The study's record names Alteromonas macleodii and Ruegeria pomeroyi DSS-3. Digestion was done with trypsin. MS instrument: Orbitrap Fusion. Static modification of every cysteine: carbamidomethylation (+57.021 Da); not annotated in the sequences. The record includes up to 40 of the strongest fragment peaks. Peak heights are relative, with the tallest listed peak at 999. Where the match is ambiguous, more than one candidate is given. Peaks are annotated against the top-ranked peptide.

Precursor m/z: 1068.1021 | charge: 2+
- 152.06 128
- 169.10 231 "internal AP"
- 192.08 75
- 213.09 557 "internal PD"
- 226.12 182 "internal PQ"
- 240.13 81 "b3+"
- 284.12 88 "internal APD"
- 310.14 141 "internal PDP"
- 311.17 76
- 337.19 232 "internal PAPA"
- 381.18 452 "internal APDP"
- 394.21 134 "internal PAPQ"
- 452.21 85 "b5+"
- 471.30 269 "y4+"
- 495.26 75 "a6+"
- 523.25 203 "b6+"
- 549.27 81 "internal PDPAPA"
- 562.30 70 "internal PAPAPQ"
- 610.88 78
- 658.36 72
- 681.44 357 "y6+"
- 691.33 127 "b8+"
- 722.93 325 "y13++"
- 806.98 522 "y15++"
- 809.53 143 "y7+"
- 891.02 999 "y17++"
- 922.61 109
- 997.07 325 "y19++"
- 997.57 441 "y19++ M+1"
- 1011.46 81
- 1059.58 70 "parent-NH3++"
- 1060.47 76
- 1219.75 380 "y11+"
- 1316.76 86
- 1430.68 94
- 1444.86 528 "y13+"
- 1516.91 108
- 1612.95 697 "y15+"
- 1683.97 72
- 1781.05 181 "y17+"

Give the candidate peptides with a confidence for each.
AAPDPAPAPQPAEIKPIPARK (prob. 0.99)

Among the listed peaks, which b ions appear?
b3, b5, b6 and b8.

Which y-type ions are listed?
y4, y6, y7, y11, y13, y15, y17 and y19.